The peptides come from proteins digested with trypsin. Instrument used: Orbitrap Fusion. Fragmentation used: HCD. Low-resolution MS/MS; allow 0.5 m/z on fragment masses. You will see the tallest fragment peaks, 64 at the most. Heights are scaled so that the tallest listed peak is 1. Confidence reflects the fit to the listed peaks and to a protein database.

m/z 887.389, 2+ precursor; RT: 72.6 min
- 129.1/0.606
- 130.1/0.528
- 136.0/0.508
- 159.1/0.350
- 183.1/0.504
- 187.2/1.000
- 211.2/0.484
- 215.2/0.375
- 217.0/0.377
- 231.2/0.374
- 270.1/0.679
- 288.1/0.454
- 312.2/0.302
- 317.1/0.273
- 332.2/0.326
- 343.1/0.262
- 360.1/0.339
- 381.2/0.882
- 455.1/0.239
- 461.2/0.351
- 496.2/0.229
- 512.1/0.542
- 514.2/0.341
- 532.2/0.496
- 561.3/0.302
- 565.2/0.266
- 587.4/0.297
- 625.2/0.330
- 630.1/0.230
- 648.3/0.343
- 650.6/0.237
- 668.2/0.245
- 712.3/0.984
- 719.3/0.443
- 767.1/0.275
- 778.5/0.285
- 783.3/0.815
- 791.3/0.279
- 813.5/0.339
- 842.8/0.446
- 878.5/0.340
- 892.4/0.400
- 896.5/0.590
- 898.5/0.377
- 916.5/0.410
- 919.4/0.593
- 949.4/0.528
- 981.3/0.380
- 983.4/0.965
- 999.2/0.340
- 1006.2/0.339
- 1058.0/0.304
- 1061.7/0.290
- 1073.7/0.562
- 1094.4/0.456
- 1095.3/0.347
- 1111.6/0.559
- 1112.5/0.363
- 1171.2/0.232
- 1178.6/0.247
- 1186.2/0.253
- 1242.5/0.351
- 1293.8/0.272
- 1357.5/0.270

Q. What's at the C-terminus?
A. That is lysine (K).

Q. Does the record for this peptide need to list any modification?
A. Yes, the peptide is modified: oxidation on M15.

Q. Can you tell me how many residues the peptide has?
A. 16 amino acid residues.

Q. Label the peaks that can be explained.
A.
y1-H2O+	129.1
b3-H2O+	270.1
b3+	288.1
y3+	381.2
y4+	512.1
b5-H2O+	514.2
b5+	532.2
y5+	625.2
y6+	712.3
y7+	783.3
b7+	791.3
p-H2O++	878.5
y8+	896.5
y9+	983.4
y10+	1111.6
y10+ iso1	1112.5
y11+	1242.5
y12+	1357.5

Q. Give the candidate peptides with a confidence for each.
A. ATDEDMQSLASLMSM[Oxidation]K
Reliability: probable

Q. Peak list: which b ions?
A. b3, b5 and b7.

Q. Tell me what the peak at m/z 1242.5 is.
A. Peak at m/z 1242.5, assigned y11+: the last 11 residues (MQSLASLMSMK), charge 1+.

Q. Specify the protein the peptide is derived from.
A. EH domain-binding protein 1 (Ehbp1, Q69ZW3), residues 164 to 179.

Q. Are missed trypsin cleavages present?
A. None were missed.